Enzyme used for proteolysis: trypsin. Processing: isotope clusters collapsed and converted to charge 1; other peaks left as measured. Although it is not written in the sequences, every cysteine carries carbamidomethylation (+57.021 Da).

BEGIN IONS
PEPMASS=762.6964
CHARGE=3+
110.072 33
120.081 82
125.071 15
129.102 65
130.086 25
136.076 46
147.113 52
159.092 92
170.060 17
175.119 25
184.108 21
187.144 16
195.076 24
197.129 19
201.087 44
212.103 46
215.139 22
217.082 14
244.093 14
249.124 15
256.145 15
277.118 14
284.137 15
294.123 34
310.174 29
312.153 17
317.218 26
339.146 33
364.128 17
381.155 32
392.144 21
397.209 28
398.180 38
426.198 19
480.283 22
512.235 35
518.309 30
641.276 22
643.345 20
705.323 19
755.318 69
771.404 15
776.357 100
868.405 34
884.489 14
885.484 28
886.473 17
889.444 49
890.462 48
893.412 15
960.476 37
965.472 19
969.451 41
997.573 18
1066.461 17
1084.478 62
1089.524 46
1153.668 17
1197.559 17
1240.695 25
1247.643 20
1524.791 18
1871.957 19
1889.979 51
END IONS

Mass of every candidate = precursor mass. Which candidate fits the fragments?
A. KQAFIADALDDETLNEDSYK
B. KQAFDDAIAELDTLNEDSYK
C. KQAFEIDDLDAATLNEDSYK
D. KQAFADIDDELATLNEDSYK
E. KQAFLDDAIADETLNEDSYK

Best fit: B
Number of matched b and y ions: 8 for A, 15 for B, 8 for C, 9 for D and 9 for E.

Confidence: almost certain
Ion assignments: 120.081 (b2-H2O^2); 129.102 (y1-H2O); 130.086 (y1-NH3); 136.076 (immonium Y); 147.113 (y1); 187.144 (internal TL-CO); 197.129 (internal TL-H2O); 201.087 (internal AE); 215.139 (internal TL); 217.082 (internal DT); 244.093 (internal NE); 310.174 (y2); 397.209 (y3); 512.235 (y4); 641.276 (y5); 705.323 (b6); 755.318 (y6); 776.357 (b7); 868.405 (y7); 889.444 (b8); 960.476 (b9); 969.451 (y8); 1066.461 (y9-H2O); 1084.478 (y9); 1089.524 (b10); 1197.559 (y10)